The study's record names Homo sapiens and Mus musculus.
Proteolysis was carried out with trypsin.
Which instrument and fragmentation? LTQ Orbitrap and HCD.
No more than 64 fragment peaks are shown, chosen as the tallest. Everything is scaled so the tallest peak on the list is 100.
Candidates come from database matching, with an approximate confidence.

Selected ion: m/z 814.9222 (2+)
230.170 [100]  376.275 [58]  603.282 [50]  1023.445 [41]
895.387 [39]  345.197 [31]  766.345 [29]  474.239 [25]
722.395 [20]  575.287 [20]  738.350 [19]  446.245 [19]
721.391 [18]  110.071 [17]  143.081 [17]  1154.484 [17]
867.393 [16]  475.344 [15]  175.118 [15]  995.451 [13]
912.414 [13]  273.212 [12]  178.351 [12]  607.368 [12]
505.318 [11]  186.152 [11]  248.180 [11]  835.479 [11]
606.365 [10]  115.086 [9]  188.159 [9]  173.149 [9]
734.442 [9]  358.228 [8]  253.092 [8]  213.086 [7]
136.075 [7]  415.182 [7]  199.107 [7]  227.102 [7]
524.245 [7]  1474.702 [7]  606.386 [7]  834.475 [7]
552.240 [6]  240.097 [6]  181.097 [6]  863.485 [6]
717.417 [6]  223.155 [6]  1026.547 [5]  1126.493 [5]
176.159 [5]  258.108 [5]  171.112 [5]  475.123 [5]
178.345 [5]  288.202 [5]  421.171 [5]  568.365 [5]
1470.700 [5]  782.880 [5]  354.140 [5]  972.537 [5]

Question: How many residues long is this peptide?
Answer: 9 residues in total.

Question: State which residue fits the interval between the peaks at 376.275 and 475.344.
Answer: Gap: 99.069 | Match: valine (V) | Residue mass: 99.068

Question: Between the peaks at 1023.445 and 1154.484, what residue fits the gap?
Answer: The residue matching the gap of 131.039 is methionine (M), residue mass 131.040.

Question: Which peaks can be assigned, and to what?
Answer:
136.08 immonium Y
230.17 cleaved tag
240.10 int EQ-H2O
258.11 int EQ
345.20 b1
376.28 y1
421.17 int YEQ
446.25 a2
474.24 b2
475.34 y2
575.29 a3
603.28 b3
606.39 y3
717.42 y4-NH3
734.44 y4
738.35 a4
766.35 b4
863.49 y5
867.39 a5
895.39 b5
995.45 a6
1023.45 b6
1026.55 y6
1126.49 a7
1154.48 b7

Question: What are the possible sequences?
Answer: [TMT6plex]-DEEYEQMVK[TMT6plex]
Reliability: 0.90

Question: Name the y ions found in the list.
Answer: y1, y2, y3, y4, y5 and y6.

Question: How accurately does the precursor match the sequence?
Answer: We calculate m/z 814.9157, so the error is +7.9 ppm.